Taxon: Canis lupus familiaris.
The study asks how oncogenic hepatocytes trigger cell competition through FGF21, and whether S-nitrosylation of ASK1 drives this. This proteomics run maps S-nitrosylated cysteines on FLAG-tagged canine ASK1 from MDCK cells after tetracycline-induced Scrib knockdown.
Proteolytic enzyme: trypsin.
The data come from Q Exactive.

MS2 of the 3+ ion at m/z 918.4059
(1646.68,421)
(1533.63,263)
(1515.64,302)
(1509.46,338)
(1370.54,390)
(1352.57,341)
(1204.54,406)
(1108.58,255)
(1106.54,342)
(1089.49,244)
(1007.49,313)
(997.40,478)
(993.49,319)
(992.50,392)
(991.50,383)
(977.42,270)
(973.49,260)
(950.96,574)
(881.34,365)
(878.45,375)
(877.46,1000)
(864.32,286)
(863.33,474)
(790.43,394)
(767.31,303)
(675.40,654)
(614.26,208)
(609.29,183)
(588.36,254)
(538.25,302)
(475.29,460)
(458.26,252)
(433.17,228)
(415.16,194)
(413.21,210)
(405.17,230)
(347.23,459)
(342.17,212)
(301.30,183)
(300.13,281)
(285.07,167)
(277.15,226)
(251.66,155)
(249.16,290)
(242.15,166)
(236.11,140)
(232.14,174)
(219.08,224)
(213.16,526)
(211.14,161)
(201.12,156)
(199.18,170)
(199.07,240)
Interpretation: ESFSMANNIILYC[+45.9877]DN[+0.9840]NSDSLQSLK
Probability: 85%
Alternatives: ESFSMANNIILYC[+45.9877]DNN[+0.9840]SDSLQSLK (prob. 5%)
Protein match: mitogen-activated protein kinase kinase kinase (MAP3K5, A0A8C0M897)
What each peak is, assuming the first: b2-H2O 199.07; internal-SL 201.12; internal-SM 219.08; internal-LQ 242.15; internal-LY-CO 249.16; internal-LY 277.15; internal-ANN 300.13; internal-NNI 342.17; y3 347.23; internal-ANNI 413.21; b4-H2O 433.17; y4-NH3 458.26; y4 475.29; y5 588.36; y6 675.40; b7 767.31; y7 790.43; b8-H2O 863.33; b8-NH3 864.32; y8 877.46; b8 881.34; y9-H2O 973.49; b9-NH3 977.42; y9 991.50; y9 isotope 992.50; b10-H2O 1089.49; y10 1106.54; y11-NH3 1204.54; y12-H2O 1352.57; y12 1370.54; b13-NH3 1515.64; y13 1533.63; y14 1646.68